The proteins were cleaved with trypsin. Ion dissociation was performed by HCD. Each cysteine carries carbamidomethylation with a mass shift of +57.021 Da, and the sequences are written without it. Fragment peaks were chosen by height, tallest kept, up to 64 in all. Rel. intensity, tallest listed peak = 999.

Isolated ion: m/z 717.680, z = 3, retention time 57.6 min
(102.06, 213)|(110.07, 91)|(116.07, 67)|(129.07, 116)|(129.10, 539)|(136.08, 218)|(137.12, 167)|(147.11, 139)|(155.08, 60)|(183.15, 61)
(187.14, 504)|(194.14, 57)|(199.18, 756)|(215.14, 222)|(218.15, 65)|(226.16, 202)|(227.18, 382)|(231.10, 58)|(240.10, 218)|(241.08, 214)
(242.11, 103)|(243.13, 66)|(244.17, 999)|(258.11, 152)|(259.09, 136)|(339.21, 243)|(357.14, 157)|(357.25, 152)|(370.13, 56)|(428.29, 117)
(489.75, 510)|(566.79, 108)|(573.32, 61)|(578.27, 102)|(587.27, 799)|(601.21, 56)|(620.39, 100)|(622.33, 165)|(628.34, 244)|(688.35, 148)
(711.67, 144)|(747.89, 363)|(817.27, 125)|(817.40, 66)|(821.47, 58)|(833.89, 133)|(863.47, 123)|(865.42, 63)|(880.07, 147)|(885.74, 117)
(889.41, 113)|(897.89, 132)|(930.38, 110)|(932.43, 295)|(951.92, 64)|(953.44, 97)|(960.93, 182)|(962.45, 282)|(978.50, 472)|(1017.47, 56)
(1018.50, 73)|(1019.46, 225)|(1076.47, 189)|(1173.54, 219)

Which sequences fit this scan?
IKQHLENDPGSN[Deamidated]EDTDIPK
Confidence in the match: 99%
Other contenders: n/a

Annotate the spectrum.
244.17 = y2, 587.27 = y11^2+, 129.10 = y1-H2O, 489.75 = b8^2+, 978.50 = b8, 932.43 = y8, 1019.46 = y9, 215.14 = LE-CO internal, 1173.54 = y11, 102.06 = imm E, 226.16 = y2-H2O, 1076.47 = y10, 357.14 = DPGS internal, 357.25 = y3, 688.35 = y6, 711.67 = precursor-H2O^3+, 147.11 = y1, 897.89 = b16^2+, 863.47 = b7, 566.79 = b10^2+, 242.11 = PGS internal, 578.27 = y11-H2O^2+, 620.39 = b5, 110.07 = imm H, 817.40 = y7, 243.13 = LE internal, 573.32 = y5, 155.08 = PG internal, 601.21 = PGSN[Deamidated]ED internal

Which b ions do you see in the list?
b5, b7, b8, b10 and b16.